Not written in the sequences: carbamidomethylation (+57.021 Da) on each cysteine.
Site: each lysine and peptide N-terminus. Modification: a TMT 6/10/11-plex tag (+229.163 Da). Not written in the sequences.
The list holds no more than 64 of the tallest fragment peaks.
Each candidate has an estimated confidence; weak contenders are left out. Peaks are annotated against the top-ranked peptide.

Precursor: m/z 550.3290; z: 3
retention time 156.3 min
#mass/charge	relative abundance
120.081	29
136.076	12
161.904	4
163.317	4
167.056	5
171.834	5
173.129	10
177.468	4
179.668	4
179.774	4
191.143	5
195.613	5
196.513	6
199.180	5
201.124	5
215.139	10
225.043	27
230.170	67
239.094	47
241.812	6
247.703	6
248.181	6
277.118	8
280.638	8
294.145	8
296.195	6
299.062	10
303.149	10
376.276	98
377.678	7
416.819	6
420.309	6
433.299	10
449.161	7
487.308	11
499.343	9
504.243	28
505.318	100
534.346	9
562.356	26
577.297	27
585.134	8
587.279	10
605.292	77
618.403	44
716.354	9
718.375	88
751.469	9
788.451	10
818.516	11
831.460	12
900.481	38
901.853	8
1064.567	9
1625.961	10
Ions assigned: {"376.276": "y1", "505.318": "y2", "618.403": "y3", "818.516": "y5", "504.243": "b2", "605.292": "b3", "718.375": "b4", "831.460": "b5", "487.308": "y2-H2O", "587.279": "b3-H2O", "900.481": "b6-H2O", "577.297": "a3", "173.129": "int IS-CO", "201.124": "int IS", "215.139": "int TL", "230.170": "tag ion"}
Sequences that fit:
- CNTLISLIEK: 0.99
Modified residues: only the fixed ones | Share of listed intensity explained: 63% | Cleavages seen: 7 of 9 | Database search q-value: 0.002 | Observed mass: 1647.965 Da | Stretches of unproven order: C1-N2, S6-L7

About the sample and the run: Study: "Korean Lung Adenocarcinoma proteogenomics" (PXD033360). The sample comes from Homo sapiens. Experimental condition: material: lung tissue; clinical group: never-smoker lung adenocarcinoma without EGFR or ALK alteration; extract: tryptic peptides, high-pH reversed-phase fraction, global proteome; fraction: 12. Protease: trypsin. Fragmentation by HCD; spectra measured on Q Exactive.